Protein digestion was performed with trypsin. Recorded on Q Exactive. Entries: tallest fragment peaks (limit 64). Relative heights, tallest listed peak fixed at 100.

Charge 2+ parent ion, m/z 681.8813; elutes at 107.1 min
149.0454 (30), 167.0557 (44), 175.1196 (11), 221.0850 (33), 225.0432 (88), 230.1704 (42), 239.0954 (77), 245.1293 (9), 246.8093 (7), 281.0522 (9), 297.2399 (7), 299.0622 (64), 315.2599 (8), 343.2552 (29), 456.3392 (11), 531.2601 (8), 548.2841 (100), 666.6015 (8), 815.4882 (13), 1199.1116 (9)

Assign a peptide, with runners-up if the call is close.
{"[+229.1629]-LLPFDPFER": 0.99}

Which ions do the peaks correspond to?
548.28 y4, 230.17 intact tag, 343.26 b1, 815.49 b5, 456.34 b2, 175.12 y1, 315.26 a1, 531.26 y4-NH3

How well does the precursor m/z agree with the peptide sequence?
Theoretical m/z = 681.8846, thus error = -4.8 ppm.

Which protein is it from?
Glutathione S-transferase omega (gsto1, Q6DHK5), residues 101 to 109.

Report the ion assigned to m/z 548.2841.
m/z 548.2841 is assigned as y4, that is, the last 4 residues (PFER), charge 1+.